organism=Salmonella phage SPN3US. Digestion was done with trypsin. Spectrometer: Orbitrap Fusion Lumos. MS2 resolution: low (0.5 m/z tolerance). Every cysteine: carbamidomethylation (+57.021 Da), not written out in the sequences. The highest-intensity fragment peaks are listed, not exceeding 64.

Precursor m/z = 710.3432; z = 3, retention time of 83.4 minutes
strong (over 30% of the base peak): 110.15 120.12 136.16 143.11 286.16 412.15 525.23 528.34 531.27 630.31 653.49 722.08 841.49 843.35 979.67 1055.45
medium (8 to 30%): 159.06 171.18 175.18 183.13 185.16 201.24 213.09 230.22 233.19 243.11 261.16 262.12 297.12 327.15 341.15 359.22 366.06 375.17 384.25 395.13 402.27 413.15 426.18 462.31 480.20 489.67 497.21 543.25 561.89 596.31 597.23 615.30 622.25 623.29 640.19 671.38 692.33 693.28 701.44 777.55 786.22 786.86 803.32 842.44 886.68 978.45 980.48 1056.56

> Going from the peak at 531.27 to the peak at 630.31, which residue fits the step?
Peak-to-peak difference 99.04; matches valine (V), residue mass 99.07.

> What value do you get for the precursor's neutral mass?
2128.008 Da = 3 × (m/z − 1.00728).

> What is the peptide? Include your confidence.
#1 (-17.03)-QANDLDYASLPDNVVEQVR 99%

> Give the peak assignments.
136.16: immonium Y
175.18: y(1)
183.13: b(2)
297.12: b(3)
384.25: y(3)-H2O
395.13: b(4)-NH3
402.27: y(3)
412.15: b(4)
413.15: b(4) 13C
497.21: a(5)
525.23: b(5)
528.34: y(9)²⁺
531.27: y(4)
622.25: b(6)-H2O
630.31: y(5)
640.19: b(6)
786.22: b(7)-NH3
803.32: b(7)
843.35: y(7)
978.45: b(18)²⁺
1055.45: y(9)
1056.56: y(9) 13C

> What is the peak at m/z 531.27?
m/z: 531.27 | Ion: y(4) | Description: the last 4 residues (EQVR), charge 1+

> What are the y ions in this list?
y1, y3, y4, y5, y7 and y9.

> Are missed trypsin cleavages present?
Zero.